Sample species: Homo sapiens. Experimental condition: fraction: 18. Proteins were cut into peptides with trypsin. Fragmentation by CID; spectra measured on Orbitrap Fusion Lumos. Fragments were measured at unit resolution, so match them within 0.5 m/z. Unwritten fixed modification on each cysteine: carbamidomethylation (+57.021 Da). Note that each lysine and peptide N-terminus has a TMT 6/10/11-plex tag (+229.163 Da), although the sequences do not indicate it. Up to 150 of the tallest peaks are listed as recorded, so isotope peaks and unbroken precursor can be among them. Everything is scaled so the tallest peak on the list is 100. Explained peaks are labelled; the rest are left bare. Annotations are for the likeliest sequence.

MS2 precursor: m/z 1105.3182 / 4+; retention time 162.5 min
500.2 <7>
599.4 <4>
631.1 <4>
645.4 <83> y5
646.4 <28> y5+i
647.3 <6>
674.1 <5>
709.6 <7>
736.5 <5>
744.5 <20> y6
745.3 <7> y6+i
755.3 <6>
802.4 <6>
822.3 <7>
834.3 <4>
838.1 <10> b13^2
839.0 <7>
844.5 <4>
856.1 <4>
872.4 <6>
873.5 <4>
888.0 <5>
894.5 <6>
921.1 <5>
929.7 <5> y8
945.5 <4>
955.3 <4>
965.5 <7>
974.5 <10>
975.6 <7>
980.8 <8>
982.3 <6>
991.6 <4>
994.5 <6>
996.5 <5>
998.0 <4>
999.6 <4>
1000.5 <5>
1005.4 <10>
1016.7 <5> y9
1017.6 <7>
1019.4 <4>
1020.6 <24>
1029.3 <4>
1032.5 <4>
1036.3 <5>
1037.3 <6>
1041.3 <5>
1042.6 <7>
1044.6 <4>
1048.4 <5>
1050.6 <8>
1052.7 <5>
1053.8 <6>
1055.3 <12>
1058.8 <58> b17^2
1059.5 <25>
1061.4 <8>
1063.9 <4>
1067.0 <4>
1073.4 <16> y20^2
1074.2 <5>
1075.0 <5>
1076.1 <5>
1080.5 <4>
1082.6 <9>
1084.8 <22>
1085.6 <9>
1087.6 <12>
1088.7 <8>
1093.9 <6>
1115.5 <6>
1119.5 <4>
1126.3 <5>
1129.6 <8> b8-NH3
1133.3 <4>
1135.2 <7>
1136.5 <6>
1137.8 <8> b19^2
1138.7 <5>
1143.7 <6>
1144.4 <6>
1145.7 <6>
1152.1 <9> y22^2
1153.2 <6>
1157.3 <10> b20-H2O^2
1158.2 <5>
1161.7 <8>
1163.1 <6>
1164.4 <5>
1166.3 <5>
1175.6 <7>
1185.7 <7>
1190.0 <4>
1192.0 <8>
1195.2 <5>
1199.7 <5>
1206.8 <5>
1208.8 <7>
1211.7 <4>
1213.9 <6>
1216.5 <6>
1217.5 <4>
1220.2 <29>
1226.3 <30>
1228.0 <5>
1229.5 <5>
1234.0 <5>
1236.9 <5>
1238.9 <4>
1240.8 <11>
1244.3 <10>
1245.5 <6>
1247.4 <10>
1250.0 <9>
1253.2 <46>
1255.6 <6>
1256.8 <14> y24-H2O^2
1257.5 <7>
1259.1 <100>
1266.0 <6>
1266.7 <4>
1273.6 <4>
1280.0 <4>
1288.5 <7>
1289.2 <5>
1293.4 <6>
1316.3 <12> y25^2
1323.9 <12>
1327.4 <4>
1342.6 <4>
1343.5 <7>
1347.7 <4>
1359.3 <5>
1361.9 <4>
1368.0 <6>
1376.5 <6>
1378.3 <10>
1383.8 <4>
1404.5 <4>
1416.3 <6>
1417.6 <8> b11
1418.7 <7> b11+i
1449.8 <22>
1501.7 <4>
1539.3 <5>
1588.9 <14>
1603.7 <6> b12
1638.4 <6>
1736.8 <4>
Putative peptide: DDNPSLQFEAAWALTNIASGTSEQTQAVVQSNAVPLFLR
Probability correct: 90%
Modified residues: only the fixed ones
Elemental formula: C192[13C]4H306N51[15N]O64
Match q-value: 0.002
From protein: Importin subunit alpha-3 (KPNA4, O00629)
Protein positions: 126-164
Protein's organism: Homo sapiens
Residues the ladder does not order: D1-A11, T15-I17, A18-S19, G20-Q30, N32-A33, P35-R39